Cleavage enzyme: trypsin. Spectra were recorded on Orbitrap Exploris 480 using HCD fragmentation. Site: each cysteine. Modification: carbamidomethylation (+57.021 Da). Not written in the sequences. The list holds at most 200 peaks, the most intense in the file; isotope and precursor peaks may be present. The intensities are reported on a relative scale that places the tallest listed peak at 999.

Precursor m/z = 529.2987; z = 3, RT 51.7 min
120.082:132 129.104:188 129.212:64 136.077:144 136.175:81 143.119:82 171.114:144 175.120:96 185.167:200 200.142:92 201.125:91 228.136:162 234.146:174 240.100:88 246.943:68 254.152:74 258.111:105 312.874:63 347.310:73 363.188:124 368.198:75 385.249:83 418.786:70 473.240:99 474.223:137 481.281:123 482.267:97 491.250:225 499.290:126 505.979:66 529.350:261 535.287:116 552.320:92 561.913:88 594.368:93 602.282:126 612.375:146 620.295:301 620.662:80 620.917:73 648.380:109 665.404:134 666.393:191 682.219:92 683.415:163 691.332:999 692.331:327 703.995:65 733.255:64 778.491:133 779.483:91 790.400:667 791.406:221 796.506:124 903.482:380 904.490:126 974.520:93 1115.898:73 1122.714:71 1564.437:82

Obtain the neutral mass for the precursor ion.
1584.874 Da, where the mass equals 3 times (m/z − 1.00728).

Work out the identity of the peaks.
129.104 y1-H2O, 143.119 a2, 171.114 b2, 200.142 LN-CO internal, 228.136 LN internal, 234.146 y2, 240.100 EQ-H2O internal, 254.152 b3-H2O, 258.111 EQ internal, 363.188 y3, 385.249 b4, 473.240 y4-H2O, 474.223 y4-NH3, 481.281 b5-H2O, 482.267 b5-NH3, 491.250 y4, 499.290 b5, 594.368 b6-H2O, 602.282 y5-H2O, 612.375 b6, 620.295 y5, 665.404 b7-H2O, 666.393 b7-NH3, 683.415 b7, 691.332 y6, 692.331 y6 M+1, 778.491 b8-H2O, 779.483 b8-NH3, 790.400 y7, 791.406 y7 M+1, 796.506 b8, 903.482 y8, 904.490 y8 M+1, 974.520 y9

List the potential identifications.
LGTLNLALVAEQESK (near certain, 99%)

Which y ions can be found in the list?
y2, y3, y4, y5, y6, y7, y8 and y9.

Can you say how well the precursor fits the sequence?
With a calculated m/z of 529.2980, the error comes to +1.2 ppm.

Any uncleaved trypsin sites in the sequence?
None present.

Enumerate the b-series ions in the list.
b2, b4, b5, b6, b7 and b8.